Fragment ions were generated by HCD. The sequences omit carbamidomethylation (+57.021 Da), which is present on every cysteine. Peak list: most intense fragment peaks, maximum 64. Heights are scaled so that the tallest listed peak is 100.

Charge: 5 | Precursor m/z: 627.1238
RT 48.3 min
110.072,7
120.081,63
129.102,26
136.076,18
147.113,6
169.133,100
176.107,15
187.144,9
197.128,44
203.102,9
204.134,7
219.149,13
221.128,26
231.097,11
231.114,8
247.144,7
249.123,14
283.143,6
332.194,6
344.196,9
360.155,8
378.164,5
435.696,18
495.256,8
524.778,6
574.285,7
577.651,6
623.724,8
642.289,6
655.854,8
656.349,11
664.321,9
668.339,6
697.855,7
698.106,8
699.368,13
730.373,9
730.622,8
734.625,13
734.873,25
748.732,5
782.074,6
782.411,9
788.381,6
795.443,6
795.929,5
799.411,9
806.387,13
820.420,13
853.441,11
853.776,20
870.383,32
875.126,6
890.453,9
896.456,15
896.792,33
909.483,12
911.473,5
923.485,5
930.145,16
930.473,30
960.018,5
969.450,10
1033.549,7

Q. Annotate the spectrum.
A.
147.113  y1
204.134  y2
332.194  y4
495.256  y5
642.289  y6
870.383  y8
435.696  y8(2+)
969.450  y9
656.349  y12(2+)
577.651  y15(3+)
923.485  y16(2+)
699.368  y18(3+)
782.074  y20(3+)
820.420  y21(3+)
853.441  y22(3+)
896.456  y23(3+)
930.145  y24(3+)
197.128  b2
344.196  b3
574.285  b5
788.381  b7
129.102  y1-H2O
806.387  y8-CH4SO
1033.549  y10-CH4SO
169.133  a2
623.724  parent-NH3(5+)
203.102  internal TE-CO
219.149  internal VF-CO
221.128  internal FT-CO
231.097  internal TE
231.114  internal FT-H2O
247.144  internal VF
249.123  internal FT
360.155  internal FTE-H2O
378.164  internal FTE
110.072  imm H
120.081  imm F
136.076  imm Y
782.411  y20(3+) isotope
853.776  y22(3+) isotope
896.792  y23(3+) isotope
930.473  y24(3+) isotope

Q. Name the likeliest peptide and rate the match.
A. PVFTEVDTFHLDKYKTIKVPMM(+15.99)YGAGK
Estimated probability: 0.85
Alternatives: PVFTEVDTFHLDKYKTIKVPM(+15.99)MYGAGK, 0.15
Too few site-determining ions to place the modification firmly.

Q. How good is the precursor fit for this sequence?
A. Using the theoretical m/z of 627.1247, one obtains an error of -1.4 ppm.